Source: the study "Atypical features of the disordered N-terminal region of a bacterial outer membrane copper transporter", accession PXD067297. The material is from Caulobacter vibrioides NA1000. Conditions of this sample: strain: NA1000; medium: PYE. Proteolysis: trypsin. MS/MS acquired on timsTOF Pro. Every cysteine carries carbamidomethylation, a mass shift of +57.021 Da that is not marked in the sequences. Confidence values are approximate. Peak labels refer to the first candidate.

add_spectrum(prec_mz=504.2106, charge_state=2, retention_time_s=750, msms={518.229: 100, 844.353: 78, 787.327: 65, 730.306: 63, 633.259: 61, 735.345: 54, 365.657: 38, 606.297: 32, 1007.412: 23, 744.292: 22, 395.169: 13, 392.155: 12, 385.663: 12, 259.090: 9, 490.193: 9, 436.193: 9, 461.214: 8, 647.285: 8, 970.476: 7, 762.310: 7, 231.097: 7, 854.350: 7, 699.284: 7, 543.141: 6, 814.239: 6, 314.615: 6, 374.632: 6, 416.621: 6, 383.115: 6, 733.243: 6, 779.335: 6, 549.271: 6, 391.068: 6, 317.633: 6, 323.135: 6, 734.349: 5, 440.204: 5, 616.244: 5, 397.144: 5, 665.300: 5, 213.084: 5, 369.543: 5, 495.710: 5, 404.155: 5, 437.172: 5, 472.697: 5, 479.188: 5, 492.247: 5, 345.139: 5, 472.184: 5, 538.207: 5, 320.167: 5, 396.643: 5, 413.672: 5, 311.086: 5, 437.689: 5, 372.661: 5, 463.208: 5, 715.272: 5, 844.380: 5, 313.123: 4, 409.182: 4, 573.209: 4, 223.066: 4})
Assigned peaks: [(461.214, "y5"), (518.229, "y6 +G"), (633.259, "y7 +D"), (730.306, "y8 +P"), (365.657, "y8^2"), (787.327, "y9 +G"), (844.353, "y10 +G"), (490.193, "b5"), (616.244, "y7-17"), (385.663, "y9-17^2"), (413.672, "y10-18^2"), (472.184, "b5-18"), (1007.412, "prec"), (213.084, "PD internal")]
Possible sequences: {"YGGPDGGDGGR": "99%"}
PTMs: none; Precursor error: -3.8 ppm; Share of listed intensity explained: 55%; Cleavages seen: 6 of 10; Termini: one end was not made by the enzyme; Residues the ladder does not order: G7-R11